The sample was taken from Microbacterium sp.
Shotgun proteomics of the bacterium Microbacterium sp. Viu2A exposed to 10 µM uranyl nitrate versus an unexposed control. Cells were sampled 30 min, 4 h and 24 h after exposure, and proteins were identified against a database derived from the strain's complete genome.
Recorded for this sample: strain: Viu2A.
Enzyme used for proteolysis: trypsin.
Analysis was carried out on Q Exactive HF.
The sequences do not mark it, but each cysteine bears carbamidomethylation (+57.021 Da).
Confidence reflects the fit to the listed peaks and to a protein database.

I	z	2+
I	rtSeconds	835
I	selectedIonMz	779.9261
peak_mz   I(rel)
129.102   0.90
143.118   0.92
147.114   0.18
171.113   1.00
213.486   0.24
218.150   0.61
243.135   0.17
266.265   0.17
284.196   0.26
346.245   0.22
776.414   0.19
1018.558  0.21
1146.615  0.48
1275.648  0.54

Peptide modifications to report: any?
No, nothing to report.

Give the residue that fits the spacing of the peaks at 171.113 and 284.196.
The gap amounts to 113.083; the matching residue is leucine or isoleucine (L/I) at residue mass 113.084.

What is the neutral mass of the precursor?
By the relation M = (m/z − 1.00728) × 2, M is 1557.838 Da.

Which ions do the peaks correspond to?
147.11 -> y1; 218.15 -> y2; 346.25 -> y3; 776.41 -> y7; 1018.56 -> y9; 1146.62 -> y11; 1275.65 -> y12; 171.11 -> b2; 284.20 -> b3; 129.10 -> y1-H2O; 143.12 -> a2; 243.14 -> internal-LE

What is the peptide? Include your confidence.
AVLEGANKETAEKAK
Estimated probability: 0.99

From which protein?
Large ribosomal subunit protein bL12 (rplL, A0A2T7WX13, Microbacterium testaceum), residues 101 to 115; the same sequence is also encoded elsewhere (other genes: 1).

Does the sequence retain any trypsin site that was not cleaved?
Cleavage did not occur after K8 and K13; the total is 2.

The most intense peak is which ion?
The peak at m/z 171.113 is the ion b2, which here means the first 2 residues (AV), charge 1+.

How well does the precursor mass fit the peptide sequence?
By calculation the m/z is 779.9254, which means an error of +0.9 ppm.